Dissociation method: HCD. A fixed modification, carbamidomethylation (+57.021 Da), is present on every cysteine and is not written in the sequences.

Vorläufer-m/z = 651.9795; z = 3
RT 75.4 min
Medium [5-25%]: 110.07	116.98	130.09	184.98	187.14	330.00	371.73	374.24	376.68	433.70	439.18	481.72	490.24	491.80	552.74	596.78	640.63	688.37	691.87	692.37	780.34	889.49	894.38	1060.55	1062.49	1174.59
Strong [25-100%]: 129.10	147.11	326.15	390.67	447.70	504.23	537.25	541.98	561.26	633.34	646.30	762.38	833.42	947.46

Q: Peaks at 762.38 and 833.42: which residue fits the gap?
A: The step is 71.04; alanine (A) has residue mass 71.04 and matches it.

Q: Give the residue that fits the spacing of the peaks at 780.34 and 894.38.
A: The peaks are 114.04 apart, matching asparagine (N) with residue mass 114.04.

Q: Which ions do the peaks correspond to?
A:
immonium H 110.07
y1-H2O 129.10
y1-NH3 130.09
y1 147.11
b5²⁺ 326.15
y3 374.24
b6²⁺ 390.67
b7-NH3²⁺ 439.18
b7²⁺ 447.70
b8²⁺ 504.23
b4 537.25
b9-NH3²⁺ 552.74
b9²⁺ 561.26
b10²⁺ 596.78
y5 633.34
prec-NH3³⁺ 646.30
y6 762.38
b6 780.34
y7 833.42
b7 894.38
y8 947.46
y9 1060.55
y10 1174.59

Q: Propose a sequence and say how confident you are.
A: NREHNENLNAEMQNLK
P(correct): 0.99
Could also be: nothing close

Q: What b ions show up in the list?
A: b4, b5, b6, b7, b8, b9 and b10.

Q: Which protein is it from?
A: Hyaluronan mediated motility receptor (HMMR, O75330), residues 307 to 322.

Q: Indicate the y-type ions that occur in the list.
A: y1, y3, y5, y6, y7, y8, y9 and y10.